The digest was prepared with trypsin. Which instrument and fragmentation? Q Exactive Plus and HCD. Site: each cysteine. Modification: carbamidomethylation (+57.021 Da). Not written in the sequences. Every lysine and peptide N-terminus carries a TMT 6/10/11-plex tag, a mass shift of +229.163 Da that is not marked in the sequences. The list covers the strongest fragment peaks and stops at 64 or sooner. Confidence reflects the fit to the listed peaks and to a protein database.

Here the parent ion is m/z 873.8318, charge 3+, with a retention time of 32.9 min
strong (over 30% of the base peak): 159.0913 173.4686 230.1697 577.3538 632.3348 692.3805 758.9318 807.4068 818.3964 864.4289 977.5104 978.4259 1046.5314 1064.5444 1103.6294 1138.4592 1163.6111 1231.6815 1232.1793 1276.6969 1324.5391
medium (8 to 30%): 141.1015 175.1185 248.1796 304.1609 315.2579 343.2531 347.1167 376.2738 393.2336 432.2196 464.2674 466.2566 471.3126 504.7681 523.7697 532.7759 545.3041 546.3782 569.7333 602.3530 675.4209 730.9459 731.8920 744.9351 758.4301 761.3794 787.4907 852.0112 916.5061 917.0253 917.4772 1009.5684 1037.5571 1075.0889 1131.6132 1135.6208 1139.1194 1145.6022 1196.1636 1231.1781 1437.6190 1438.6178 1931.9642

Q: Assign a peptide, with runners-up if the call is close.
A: IQMWEEIKPSMIEGLK
Certainty: 99%

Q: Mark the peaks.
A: 159.0913 [imm(W)]; 230.1697 [whole tag]; 315.2579 [a1+]; 343.2531 [b1+]; 376.2738 [y1+]; 471.3126 [b2+]; 546.3782 [y3+]; 602.3530 [b3+]; 675.4209 [y4+]; 730.9459 [y9++]; 758.9318 [b8++]; 787.4907 [y10++]; 852.0112 [y11++]; 917.4772 [b5+]; 1009.5684 [y13++]; 1037.5571 [b13++]; 1075.0889 [y14++]; 1103.6294 [y8+]; 1139.1194 [y15++]